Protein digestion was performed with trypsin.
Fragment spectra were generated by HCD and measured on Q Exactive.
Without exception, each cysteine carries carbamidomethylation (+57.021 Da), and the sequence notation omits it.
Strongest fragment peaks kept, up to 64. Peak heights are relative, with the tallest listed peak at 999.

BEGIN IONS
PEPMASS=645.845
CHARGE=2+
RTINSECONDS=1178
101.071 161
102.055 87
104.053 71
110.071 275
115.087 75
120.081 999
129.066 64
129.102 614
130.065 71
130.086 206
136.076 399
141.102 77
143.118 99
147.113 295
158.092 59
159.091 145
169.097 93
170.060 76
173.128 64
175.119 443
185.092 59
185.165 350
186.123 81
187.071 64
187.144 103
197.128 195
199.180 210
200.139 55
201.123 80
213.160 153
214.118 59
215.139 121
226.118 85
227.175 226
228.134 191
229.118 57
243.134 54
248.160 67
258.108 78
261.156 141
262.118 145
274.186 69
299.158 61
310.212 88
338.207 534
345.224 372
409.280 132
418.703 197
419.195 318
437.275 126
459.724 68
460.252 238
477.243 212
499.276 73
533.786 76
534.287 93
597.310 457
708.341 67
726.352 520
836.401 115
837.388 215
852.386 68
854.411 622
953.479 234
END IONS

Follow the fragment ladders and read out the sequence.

Precursor: m/z 645.845; charge: 2+; neutral mass: 1289.675 Da.

The y series goes from the C-terminus, and its starting value is water plus a proton (19.018):
y1 175.119: +156.101 = R
y2 274.186: +99.067 = V
y3 345.224: +71.038 = A
y4 460.252: +115.028 = D
y5 597.310: +137.058 = H
y6 726.352: +129.042 = E
y7 854.411: +128.059 = Q
y8 953.479: +99.068 = V
From the last y ion to the whole peptide (MH+): 337.20 = an unassigned stretch

The b series is read from the N-terminus and starts from a proton (1.007):
b? 338.207: +337.200 = an unassigned stretch
b? 437.275: +99.068 = V

Result: <gap 337.200>VQEHDAVR, incomplete where a mass is shown.

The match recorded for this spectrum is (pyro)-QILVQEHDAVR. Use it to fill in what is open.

Gap 337.200 -> (pyro)-QIL (337.200)
Peptide mass: 1289.673 Da (calculated).

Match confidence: 0.99
Marked peaks: 175.119 y1, 274.186 y2, 345.224 y3, 460.252 y4, 597.310 y5, 299.158 y5^2+, 726.352 y6, 854.411 y7, 953.479 y8, 477.243 y8^2+, 533.786 y9^2+, 338.207 b3, 437.275 b4, 158.092 y1-NH3, 708.341 y6-H2O, 836.401 y7-H2O, 837.388 y7-NH3, 418.703 y7-H2O^2+, 419.195 y7-NH3^2+, 197.128 a2, 310.212 a3, 409.280 a4, 185.165 int LV-CO, 187.071 int DA, 199.180 int IL-CO, 200.139 int VQ-CO, 213.160 int LV, 227.175 int IL, 228.134 int VQ, 258.108 int QE, 101.071 Q immonium, 102.055 E immonium, 110.071 H immonium, 534.287 y9^2+ M+1